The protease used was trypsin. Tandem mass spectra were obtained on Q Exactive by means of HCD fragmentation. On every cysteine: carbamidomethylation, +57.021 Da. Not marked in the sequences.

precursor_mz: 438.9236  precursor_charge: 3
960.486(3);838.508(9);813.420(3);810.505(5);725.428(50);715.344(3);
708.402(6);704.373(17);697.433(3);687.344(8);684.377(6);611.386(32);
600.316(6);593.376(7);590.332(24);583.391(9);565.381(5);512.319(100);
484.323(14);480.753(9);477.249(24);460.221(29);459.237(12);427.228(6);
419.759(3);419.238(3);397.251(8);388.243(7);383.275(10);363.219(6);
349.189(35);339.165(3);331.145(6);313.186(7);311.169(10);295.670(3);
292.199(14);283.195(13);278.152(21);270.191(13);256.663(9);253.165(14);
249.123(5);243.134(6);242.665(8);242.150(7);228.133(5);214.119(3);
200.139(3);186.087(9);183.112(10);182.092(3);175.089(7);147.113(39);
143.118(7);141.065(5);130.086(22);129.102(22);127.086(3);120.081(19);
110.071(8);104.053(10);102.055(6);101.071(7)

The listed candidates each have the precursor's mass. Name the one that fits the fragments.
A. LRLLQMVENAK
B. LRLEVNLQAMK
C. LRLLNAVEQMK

B, peptide LRLEVNLQAMK. Ion matches (b and y): 3 for A, 16 for B and 4 for C.

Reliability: secure
Fragment matches:
147.113 y1
278.152 y2
349.189 y3
477.249 y4
590.332 y5
295.670 y5++
704.373 y6
270.191 b2
383.275 b3
512.319 b4
256.663 b4++
611.386 b5
725.428 b6
363.219 b6++
838.508 b7
419.759 b7++
129.102 y1-H2O
130.086 y1-NH3
459.237 y4-H2O
460.221 y4-NH3
687.344 y6-NH3
253.165 b2-NH3
127.086 b2-NH3++
593.376 b5-H2O
708.402 b6-NH3
484.323 a4
583.391 a5
697.433 a6
200.139 int NL-CO
214.119 int VN
228.133 int NL
242.150 int LQ
243.134 int LE
313.186 int LQA
331.145 int QAM
427.228 int NLQA
101.071 imm Q
102.055 imm E
104.053 imm M